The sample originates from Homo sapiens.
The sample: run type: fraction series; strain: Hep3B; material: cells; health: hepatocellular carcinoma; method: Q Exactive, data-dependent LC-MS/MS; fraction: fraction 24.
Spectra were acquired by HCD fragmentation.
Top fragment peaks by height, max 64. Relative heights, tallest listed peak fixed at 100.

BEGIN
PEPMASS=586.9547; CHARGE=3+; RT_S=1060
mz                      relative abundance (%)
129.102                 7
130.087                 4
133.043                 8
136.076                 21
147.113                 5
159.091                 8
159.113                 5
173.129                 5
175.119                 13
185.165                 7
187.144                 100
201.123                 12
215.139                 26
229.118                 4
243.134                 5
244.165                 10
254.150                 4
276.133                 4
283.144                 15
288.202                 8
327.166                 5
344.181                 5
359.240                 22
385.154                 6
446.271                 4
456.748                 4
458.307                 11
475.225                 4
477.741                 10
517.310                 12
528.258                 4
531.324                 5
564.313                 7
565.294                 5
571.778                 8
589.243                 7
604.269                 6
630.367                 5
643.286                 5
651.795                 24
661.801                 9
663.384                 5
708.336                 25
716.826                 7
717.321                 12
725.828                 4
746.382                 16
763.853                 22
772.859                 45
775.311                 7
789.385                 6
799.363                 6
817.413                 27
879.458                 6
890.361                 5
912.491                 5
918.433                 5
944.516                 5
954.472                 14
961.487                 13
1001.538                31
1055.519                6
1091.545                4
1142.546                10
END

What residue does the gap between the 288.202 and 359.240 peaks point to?
Subtraction gives 71.038, which matches the residue mass of alanine (A) (71.037).

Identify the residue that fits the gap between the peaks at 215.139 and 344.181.
Between the peaks lies a gap of 129.042, matching glutamate (E), for which the residue mass is 129.043.

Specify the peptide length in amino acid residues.
Residues: 16.

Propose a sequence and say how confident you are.
TIELC[Carbamidomethyl]STHANDASALR
Estimated probability: 99%
Alternatives: -

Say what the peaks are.
133.04 → imm C(cam)
175.12 → y1
187.14 → a2
215.14 → b2
243.13 → int(IE)
288.20 → y2
344.18 → b3
359.24 → y3
446.27 → y4
477.74 → y9++
517.31 → y5
528.26 → y10++
571.78 → y11++
643.29 → y12-NH3++
651.80 → y12++
708.34 → y13++
746.38 → y7
763.85 → y14-H2O++
772.86 → y14++
817.41 → y8
954.47 → y9
1055.52 → y10
1142.55 → y11

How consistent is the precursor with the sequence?
The calculated m/z equals 586.9528; accordingly, the error equals +3.2 ppm.

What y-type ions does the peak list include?
y1, y2, y3, y4, y5, y7, y8, y9, y10, y11, y12, y13 and y14.